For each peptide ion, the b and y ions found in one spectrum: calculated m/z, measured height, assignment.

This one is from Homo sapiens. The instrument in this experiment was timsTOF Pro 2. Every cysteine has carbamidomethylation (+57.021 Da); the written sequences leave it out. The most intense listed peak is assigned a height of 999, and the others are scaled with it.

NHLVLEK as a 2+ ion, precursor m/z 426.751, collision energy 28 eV
- (365.193 999) [b3]
- (464.262 940) [b4]
- (276.155 642) [y2]
- (389.239 636) [y3]
- (706.388 590) [b6]
- (252.109 584) [b2]
- (577.346 539) [b5]

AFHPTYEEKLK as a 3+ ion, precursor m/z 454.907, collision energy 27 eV
- (453.224 999) [b4]
- (646.338 963) [y10++]
- (260.197 694) [y2]
- (975.421 673) [b8]
- (517.334 567) [y4]
- (388.292 545) [y3]
- (846.378 312) [b7]
- (1103.516 71) [b9]

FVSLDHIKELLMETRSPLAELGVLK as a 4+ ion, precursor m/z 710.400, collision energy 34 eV
- (772.429 999) [y14++]
- (591.864 991) [y11++]
- (1014.082 975) [y18++]
- (1212.154 975) [b21++]
- (591.830 934) [b10++]
- (1091.090 910) [b19++]
- (535.287 788) [b9++]
- (529.371 763) [y5]
- (706.909 763) [y13++]
- (642.388 739) [y12++]
- (260.197 731) [y2]
- (842.535 699) [y8]
- (778.413 658) [b13++]
- (1155.612 601) [b20++]
- (939.587 577) [y9]
- (1196.667 560) [y21++]
- (648.372 544) [b11++]
- (812.430 390) [b7]

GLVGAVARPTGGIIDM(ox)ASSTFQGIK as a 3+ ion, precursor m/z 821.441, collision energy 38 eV
- (1033.041 999) [y20++]
- (821.411 959) [y16++]
- (1009.522 906) [b21++]
- (713.866 866) [y13++]
- (327.203 759) [b4]
- (1073.552 713) [b22++]
- (780.425 699) [y7]
- (947.988 659) [y18++]
- (568.345 613) [b7]
- (821.499 593) [b9]
- (398.240 539) [b5]
- (1158.604 526) [b24++]
- (798.432 366) [b17++]
- (1068.560 87) [y21++]